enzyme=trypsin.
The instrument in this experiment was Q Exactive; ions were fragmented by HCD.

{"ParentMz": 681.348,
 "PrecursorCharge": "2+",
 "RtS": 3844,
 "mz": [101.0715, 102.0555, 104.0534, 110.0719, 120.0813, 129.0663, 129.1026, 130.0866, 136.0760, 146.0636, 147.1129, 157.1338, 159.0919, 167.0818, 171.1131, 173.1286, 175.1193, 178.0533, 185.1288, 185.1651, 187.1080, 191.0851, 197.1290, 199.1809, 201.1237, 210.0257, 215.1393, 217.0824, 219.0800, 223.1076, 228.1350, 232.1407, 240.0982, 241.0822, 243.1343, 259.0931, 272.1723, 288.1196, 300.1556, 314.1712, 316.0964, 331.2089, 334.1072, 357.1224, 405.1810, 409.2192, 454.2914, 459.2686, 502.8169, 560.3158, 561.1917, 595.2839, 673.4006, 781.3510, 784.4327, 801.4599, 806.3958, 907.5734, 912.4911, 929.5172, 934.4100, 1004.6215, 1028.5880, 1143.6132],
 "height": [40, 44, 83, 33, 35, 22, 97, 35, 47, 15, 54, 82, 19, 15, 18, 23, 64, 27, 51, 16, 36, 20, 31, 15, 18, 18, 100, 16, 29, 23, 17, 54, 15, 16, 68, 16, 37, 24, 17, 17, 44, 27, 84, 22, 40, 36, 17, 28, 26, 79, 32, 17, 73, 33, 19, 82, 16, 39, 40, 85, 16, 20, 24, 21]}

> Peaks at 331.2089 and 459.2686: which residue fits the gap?
Difference 128.0597, in line with glutamine (Q) (residue mass 128.0586).

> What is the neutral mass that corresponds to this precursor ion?
1360.681 Da = 2 × (m/z − 1.00728).

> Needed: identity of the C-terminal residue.
Arginine, i.e. R.

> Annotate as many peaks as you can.
immonium Q 101.0715
immonium M 104.0534
y1 175.1193
a2 191.0851
b2 219.0800
y2 232.1407
b3-H2O 316.0964
y3 331.2089
b3 334.1072
y4 459.2686
y5 560.3158
y6 673.4006
y7-NH3 784.4327
y7 801.4599
y8-NH3 912.4911
y8 929.5172
y9 1028.5880
y10 1143.6132

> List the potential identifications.
MSDVQQLTQVGR (confidence 0.99)

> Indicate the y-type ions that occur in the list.
y1, y2, y3, y4, y5, y6, y7, y8, y9 and y10.

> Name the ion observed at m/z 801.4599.
Identity of m/z 801.4599: y7 - the last 7 residues (QLTQVGR), charge 1+.